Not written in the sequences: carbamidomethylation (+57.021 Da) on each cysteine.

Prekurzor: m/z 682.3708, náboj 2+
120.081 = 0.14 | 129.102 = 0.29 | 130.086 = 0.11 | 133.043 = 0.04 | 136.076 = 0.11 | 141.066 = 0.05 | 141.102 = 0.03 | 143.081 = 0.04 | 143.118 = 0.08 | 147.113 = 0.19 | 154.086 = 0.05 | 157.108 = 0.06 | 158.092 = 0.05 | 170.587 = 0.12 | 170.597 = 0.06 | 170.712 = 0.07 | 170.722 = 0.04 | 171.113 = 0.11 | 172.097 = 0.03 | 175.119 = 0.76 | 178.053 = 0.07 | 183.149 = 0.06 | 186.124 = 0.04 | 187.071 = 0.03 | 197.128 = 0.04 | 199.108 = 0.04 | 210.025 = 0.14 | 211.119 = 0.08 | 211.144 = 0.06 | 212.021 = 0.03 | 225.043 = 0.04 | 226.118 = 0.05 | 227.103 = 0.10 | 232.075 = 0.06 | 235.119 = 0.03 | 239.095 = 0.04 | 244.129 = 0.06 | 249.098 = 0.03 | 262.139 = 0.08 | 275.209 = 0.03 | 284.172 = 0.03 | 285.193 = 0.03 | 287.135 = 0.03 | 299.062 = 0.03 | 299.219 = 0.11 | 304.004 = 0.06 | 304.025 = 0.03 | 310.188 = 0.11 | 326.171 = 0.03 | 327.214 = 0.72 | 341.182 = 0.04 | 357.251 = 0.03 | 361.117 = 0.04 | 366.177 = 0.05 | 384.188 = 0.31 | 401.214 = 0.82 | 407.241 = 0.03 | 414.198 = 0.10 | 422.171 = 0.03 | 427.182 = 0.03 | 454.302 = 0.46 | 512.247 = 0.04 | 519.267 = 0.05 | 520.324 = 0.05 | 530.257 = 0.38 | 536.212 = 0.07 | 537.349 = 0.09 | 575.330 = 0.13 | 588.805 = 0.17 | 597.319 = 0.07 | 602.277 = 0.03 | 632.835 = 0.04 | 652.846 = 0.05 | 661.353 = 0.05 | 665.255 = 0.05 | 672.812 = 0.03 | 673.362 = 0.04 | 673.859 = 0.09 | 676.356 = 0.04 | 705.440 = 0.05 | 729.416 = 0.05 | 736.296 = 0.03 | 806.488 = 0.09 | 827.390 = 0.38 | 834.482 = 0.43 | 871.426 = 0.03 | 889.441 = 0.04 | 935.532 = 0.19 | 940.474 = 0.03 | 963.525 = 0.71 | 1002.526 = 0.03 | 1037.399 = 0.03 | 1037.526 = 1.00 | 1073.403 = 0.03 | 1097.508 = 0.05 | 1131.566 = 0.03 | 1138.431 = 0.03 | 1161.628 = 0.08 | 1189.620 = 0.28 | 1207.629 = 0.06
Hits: {"VARPLPAEEPER": "firm, 99%"}
Bond coverage: 9 of 11 | Taxon: Homo sapiens | Observed mass: 1362.727 Da
Assignments: 1037.526 [y9]; 401.214 [y3]; 175.119 [y1]; 327.214 [b3]; 963.525 [b9]; 834.482 [b8]; 530.257 [y4]; 827.390 [y7]; 384.188 [y3-NH3]; 1189.620 [b11]; 935.532 [a9]; 588.805 [y10-NH3++]; 171.113 [b2]; 299.219 [a3]; 310.188 [b3-NH3]; 414.198 [y7++]; 227.103 [internal EP]; 537.349 [b5]; 806.488 [a8]; 673.859 [p-NH3++]; 1161.628 [a11]; 143.118 [a2]; 597.319 [y10++]; 183.149 [internal PL-CO]; 157.108 [y1-H2O]; 211.144 [internal PL]; 520.324 [b5-NH3]; 705.440 [b7]; 158.092 [y1-NH3]; 519.267 [y9++]; 199.108 [internal EP-CO]; 673.362 [p-H2O++]; 512.247 [y4-H2O]; 632.835 [y11++]; 287.135 [y2-NH3]; 427.182 [internal PAEE]; 407.241 [b4-NH3]; 940.474 [y8]

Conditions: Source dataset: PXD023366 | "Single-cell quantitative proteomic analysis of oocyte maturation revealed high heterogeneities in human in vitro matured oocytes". Sample origin: Homo sapiens. Recorded for this sample: material: oocyte (single cell); time: metaphase II; treatment: in vitro maturation. The digest was prepared with trypsin. Instrument used: Q Exactive HF. Fragmentation used: HCD.